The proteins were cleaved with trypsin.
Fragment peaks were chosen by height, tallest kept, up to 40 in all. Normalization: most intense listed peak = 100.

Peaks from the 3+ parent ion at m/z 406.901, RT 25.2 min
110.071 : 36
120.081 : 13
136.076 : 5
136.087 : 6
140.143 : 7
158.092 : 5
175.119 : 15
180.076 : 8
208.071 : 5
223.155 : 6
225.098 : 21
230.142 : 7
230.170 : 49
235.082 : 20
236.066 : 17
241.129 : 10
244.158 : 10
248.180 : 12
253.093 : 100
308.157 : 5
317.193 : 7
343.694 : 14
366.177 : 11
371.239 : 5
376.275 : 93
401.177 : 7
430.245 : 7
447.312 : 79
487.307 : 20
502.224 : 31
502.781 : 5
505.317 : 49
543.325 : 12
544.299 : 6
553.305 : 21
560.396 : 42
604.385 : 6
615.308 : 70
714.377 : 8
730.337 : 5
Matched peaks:
m/z 230.17: whole tag
m/z 244.16: y2-H2O^2
m/z 308.16: b5^2
m/z 371.24: b3
m/z 376.28: y1
m/z 401.18: int RED
m/z 487.31: y2-H2O
m/z 502.22: int TRED
m/z 502.78: y6^2
m/z 505.32: y2
m/z 544.30: y7-H2O^2
m/z 553.31: y7^2
m/z 604.39: y3
m/z 615.31: b5
m/z 714.38: b6
Best match: LTREDVEK[TMT6plex] (high)
Mods: a TMT 6/10/11-plex tag on K8 | Chemical formula: C49[13C]4H92N13[15N]O18 | Theoretical neutral mass: 1217.6819 Da | Matched intensity: 45% | Bonds covered: 6 of 7 | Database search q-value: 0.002